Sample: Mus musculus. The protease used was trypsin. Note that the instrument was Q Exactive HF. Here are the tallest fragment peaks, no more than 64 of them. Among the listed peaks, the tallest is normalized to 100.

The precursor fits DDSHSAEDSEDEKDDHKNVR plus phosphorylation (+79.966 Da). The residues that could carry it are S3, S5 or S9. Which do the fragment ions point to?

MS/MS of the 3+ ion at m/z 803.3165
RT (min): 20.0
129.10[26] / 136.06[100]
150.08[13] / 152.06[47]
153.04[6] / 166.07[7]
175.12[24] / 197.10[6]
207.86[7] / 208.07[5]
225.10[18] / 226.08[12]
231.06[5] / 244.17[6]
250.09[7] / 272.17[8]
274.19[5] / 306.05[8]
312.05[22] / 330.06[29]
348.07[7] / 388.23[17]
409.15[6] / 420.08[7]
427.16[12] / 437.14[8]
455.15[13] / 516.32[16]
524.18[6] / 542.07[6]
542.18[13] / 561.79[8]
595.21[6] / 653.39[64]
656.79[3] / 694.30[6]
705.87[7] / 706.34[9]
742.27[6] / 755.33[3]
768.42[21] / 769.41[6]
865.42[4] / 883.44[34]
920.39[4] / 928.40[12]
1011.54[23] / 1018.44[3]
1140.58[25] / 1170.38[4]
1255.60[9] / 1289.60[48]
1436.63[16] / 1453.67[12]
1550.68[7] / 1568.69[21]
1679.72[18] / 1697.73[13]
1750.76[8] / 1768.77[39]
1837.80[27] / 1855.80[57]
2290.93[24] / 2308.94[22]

A fit to b5 at 542.18 and b7 at 742.27 is obtained with S9 and not with S5. Ion evidence (b4 at 455.15, b5 at 542.18 and b7 at 742.27) fits S9, not S3. So it is S9: DDSHSAEDS[+79.9663]EDEKDDHKNVR.

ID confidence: 0.99
Peak identities: 653.39 [y5], 1855.80 [y16-H3PO4], 1768.77 [y15-H3PO4], 883.44 [y7], 1140.58 [y9], 175.12 [y1], 1011.54 [y8], 1568.69 [y13-H3PO4], 768.42 [y6], 225.10 [int SH], 388.23 [y3], 516.32 [y4], 1697.73 [y14-H3PO4], 542.18 [b5], 455.15 [b4], 1453.67 [y12-H3PO4], 928.40 [y16-H3PO4++], 427.16 [a4], 1255.60 [y10], 561.79 [y9-H2O++], 437.14 [b4-H2O], 742.27 [b7], 524.18 [b5-H2O], 197.10 [int SH-CO], 595.21 [b6-H2O], 231.06 [b2], 274.19 [y2], 1170.38 [b11-H3PO4], 865.42 [y7-H2O]